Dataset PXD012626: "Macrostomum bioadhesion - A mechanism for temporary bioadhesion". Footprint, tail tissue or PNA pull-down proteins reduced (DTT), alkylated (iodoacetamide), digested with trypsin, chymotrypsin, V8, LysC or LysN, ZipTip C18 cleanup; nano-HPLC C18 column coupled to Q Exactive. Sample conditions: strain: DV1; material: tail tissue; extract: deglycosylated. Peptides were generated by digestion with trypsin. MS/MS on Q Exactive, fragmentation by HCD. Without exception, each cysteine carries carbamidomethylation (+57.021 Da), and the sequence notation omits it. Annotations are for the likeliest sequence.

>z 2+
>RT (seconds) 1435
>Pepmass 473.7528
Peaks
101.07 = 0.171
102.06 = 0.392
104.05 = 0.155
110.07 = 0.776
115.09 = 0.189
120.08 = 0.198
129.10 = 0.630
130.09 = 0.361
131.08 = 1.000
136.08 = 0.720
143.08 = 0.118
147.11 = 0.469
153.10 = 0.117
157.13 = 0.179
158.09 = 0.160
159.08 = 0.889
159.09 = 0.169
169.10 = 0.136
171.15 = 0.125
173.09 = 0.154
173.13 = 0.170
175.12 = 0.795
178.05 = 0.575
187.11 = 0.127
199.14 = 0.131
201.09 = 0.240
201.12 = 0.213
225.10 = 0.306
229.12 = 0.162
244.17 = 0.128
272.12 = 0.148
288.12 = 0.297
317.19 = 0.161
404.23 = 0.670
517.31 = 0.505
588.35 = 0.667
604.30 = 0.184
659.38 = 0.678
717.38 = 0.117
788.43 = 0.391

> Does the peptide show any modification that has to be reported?
Modifications to report: none.

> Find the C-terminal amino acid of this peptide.
Arginine, i.e. R.

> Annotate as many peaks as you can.
mz,ion
175.12,y(1)
317.19,y(3)
404.23,y(4)
517.31,y(5)
588.35,y(6)
659.38,y(7)
788.43,y(8)
159.08,b(2)
288.12,b(3)
158.09,y(1)-NH3
131.08,a(2)
115.09,int AA-CO
143.08,int AA
173.09,int AE-CO
173.13,int LS-CO
201.09,int AE
201.12,int LS
272.12,int AEA
102.06,immonium E

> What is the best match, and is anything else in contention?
{"SAEAALSAAR": 0.99}

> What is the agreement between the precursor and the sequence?
Expected m/z 473.7513; deviation +3.3 ppm.

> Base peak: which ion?
Ion a(2) is the peak at m/z 131.08: the first 2 residues (SA), charge 1+, minus CO.

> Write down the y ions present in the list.
y1, y3, y4, y5, y6, y7 and y8.

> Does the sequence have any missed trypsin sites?
No.